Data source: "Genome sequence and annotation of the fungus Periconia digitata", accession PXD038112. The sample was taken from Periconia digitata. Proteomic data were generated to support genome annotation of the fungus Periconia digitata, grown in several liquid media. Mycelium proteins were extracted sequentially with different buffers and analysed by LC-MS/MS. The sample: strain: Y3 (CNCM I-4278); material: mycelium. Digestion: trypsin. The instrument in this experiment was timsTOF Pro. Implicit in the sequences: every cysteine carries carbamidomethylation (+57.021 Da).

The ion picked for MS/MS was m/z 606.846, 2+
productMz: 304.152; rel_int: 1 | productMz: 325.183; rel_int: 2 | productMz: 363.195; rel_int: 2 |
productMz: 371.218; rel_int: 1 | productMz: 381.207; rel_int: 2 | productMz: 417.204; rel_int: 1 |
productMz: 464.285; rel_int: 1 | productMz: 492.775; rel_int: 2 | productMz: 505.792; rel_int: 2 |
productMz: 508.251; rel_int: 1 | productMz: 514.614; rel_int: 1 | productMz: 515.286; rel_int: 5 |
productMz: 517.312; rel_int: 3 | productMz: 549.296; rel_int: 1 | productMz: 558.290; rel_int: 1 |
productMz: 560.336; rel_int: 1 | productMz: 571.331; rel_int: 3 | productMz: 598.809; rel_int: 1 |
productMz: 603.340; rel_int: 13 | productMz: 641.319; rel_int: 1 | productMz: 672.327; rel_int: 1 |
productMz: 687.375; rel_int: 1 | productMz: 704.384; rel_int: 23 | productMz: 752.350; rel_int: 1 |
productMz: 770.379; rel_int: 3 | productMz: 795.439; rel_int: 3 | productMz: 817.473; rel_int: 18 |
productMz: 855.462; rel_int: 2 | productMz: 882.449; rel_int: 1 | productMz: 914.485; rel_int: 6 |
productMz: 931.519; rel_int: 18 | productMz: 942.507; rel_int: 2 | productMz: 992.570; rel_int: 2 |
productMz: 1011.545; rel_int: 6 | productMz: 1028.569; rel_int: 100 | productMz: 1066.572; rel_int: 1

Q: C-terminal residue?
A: Lysine, K.

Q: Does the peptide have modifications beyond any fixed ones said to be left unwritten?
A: None to report.

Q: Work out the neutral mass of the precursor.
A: 1211.677 Da, where the mass equals 2 times (m/z − 1.00728).

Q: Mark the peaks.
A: 603.340 [y5]; 704.384 [y6 +T]; 817.473 [y7 +L]; 931.519 [y8 +N]; 1028.569 [y9 +P]; 571.331 [y10++ +L]; 1066.572 [b10]; 687.375 [y6-NH3]; 914.485 [y8-NH3]; 1011.545 [y9-NH3]; 505.792 [y9-H2O++]; 325.183 [internal LPN]; 641.319 [internal PNLTSQ]

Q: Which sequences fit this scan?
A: ALPNLTSQQIK
Assignment confidence: 0.99
Other possibilities: none found

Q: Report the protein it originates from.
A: Isoleucine--tRNA ligase, cytoplasmic (PDIGIT_LOCUS6069, A0A9W4XLL6), residues 938 to 948.